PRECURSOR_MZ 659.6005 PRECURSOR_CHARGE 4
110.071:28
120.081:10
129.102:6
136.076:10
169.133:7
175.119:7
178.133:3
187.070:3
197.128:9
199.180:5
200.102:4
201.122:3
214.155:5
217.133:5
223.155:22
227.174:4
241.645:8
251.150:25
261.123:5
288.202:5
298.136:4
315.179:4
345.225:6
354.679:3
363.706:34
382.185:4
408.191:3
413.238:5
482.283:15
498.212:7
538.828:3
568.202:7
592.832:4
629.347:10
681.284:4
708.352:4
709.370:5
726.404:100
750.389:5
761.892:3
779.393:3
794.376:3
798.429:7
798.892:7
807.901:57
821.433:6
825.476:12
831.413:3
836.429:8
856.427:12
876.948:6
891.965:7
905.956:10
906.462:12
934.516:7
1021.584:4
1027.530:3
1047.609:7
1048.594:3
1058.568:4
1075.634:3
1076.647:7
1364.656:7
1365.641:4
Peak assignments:
mz,ion
110.071,imm H
120.081,imm F
169.133,internal-PV-CO
175.119,y(1)
197.128,internal-PV
199.180,internal-LL-CO
201.122,internal-IS
223.155,a(2)
227.174,internal-LL
241.645,y(4)++
251.150,b(2)
298.136,b(5)++
315.179,y(5)++
345.225,y(3)
354.679,b(6)++
363.706,y(6)++
382.185,internal-PFH
413.238,y(7)++
482.283,y(4)
498.212,b(4)
592.832,b(10)++
629.347,y(5)
708.352,b(6)
709.370,y(6)-NH3
726.404,y(6)
750.389,b(13)++
798.892,b(14)-H2O++
807.901,b(14)++
821.433,b(7)
825.476,y(7)
856.427,b(15)++
905.956,b(16)++
906.462,b(16)++ isotope
934.516,b(8)
1021.584,y(9)
1047.609,b(9)
Ranked matches:
1. HISC(cam)PLLILHAEDDPVVPFHLGR: firm, 99%
Modifications: carbamidomethylation on C4
Calculated mass: 2634.3741 Da
Share of listed intensity explained: 78%
Source protein: Lysophosphatidylserine lipase ABHD12 (Abhd12, Q99LR1)
Taxon: Mus musculus
Precursor neutral mass: 2634.373 Da

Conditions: Material from Mus musculus was analysed. Conditions of this sample: genotype: wild type; material: spleen; extract: integral membrane fraction (carbonate-extracted); time: adult. Digest: trypsin.